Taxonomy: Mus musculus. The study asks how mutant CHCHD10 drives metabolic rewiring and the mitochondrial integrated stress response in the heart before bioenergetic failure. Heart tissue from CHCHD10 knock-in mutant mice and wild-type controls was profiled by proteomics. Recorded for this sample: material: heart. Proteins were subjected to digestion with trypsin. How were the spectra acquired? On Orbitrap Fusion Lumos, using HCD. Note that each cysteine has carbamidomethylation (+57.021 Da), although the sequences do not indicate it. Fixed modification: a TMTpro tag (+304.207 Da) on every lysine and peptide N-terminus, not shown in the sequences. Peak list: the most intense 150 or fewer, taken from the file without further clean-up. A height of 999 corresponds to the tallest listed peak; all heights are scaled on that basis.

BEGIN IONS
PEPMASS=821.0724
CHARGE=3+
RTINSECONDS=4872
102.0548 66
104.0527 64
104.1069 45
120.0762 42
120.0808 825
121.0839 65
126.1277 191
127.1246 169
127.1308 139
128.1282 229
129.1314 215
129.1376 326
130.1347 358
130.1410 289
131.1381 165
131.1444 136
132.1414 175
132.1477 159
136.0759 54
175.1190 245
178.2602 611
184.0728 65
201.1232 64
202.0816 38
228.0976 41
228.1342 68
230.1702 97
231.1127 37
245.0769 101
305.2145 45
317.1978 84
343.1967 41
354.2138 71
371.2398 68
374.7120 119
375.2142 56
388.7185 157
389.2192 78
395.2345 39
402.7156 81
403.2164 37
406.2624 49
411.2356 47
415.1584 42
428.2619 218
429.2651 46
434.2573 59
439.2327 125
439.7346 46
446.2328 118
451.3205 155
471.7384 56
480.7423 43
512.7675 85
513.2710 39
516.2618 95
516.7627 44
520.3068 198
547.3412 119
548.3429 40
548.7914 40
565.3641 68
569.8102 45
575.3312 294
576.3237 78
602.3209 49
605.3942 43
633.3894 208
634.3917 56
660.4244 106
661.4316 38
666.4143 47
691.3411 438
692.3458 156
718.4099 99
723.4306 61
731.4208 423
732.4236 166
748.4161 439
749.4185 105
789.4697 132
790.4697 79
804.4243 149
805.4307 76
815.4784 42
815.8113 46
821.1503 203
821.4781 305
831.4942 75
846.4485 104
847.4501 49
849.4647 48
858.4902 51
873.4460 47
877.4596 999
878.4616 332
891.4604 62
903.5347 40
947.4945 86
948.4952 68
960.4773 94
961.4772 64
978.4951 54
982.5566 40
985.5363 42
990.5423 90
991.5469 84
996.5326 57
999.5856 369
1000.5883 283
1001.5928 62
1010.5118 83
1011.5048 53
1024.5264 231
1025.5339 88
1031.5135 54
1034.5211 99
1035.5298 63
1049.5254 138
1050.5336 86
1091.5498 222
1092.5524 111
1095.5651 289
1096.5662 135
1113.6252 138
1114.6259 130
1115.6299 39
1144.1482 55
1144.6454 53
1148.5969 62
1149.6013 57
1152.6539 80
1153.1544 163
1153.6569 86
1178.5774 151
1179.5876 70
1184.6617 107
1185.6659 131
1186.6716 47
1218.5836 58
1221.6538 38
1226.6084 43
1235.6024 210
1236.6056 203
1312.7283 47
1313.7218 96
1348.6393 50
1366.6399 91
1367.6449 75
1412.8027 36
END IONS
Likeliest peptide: TNLDEFAMGSGSTDGVFGPVR (very high, 99%)
Molecular formula: C100[13C]7H166N26[15N]2O36S | Calculated mass: 2460.1916 Da | Bonds covered: 18 of 20 | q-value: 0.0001 | Neutral mass: 2460.195 Da
Assignments:
877.4596,b5
120.0808,F immonium
748.4161,b4
731.4208,y7
130.1347,reporter
878.4616,b5 iso1
129.1376,reporter
575.3312,y5
130.1410,reporter
1095.5651,b7
175.1190,y1
1024.5264,b6
128.1282,reporter
1091.5498,y11
428.2619,y4
129.1314,reporter
1235.6024,y13
633.3894,b3
1236.6056,y13 iso1
520.3068,b2
126.1277,reporter
132.1414,reporter
127.1246,reporter
732.4236,y7 iso1
131.1381,reporter
132.1477,reporter
1178.5774,y12
127.1308,reporter
131.1444,reporter
1096.5662,b7 iso1
1092.5524,y11 iso1
749.4185,b4 iso1
846.4485,y8
245.0769,int. DE
1034.5211,y10
1366.6399,y14
1025.5339,b6 iso1
947.4945,y9
1367.6449,y14 iso1
354.2138,y3-17
1179.5876,y12 iso1
371.2398,y3
228.1342,int. NL
948.4952,y9 iso1
102.0548,E immonium
184.0728,int. GSG-18
121.0839,F immonium iso1
104.0527,M immonium
1035.5298,y10 iso1
1218.5836,y13-17
996.5326,a6
634.3917,b3 iso1
1348.6393,y14-18
847.4501,y8 iso1
406.2624,b1
849.4647,a5
411.2356,y4-17
429.2651,y4 iso1
305.2145,whole tag
1226.6084,b8
605.3942,a3
202.0816,int. GSG
Probably mixed in: ELLESNFTLVGDDGTNK/3 at m/z 820.78, with y1 451.3205, b2 547.3412, y2 565.3641, b3 660.4244, y3 666.4143, y4 723.4306, b4 789.4697, b6 990.5423, y7 1010.5118